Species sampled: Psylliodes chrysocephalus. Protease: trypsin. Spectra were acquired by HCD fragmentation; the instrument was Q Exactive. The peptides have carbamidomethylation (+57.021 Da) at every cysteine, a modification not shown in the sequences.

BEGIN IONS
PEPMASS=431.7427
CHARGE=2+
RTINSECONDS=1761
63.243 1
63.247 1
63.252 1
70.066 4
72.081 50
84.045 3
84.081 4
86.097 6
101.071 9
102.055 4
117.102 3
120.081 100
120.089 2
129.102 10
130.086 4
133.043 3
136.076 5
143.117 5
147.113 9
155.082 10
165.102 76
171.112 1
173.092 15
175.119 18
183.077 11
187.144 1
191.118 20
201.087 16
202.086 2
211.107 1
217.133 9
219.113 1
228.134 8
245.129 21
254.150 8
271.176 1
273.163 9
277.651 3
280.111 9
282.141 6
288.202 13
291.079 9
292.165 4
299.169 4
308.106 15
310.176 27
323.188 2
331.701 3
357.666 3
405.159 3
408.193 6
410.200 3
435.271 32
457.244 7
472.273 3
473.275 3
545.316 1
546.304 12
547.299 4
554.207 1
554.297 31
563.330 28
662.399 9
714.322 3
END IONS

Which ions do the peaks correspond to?
mz,ion
175.119,y1 +R
288.202,y2 +L
435.271,y3 +F
563.330,y4 +Q
662.399,y5 +V
331.701,y5++
201.087,b2 +EA
271.176,y2-NH3
545.316,y4-H2O
546.304,y4-NH3
323.188,y5-NH3++
183.077,b2-H2O
282.141,b3-H2O
410.200,b4-H2O
102.055,a1
173.092,a2
143.117,int. AV-CO
171.112,int. AV
228.134,int. VQ
299.169,int. AVQ
72.081,immonium V
84.045,immonium E-H2O
86.097,immonium L/I
101.071,immonium Q
120.081,immonium F

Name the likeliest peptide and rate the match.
{"EAVQFLR": "99%"}

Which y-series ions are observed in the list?
y1, y2, y3, y4 and y5.

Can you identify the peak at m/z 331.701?
The peak at m/z 331.701 belongs to y5++, i.e. the last 5 residues (VQFLR), charge 2+.

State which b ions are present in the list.
b2.

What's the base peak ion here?
m/z 120.081 is immonium F: the immonium ion of phenylalanine.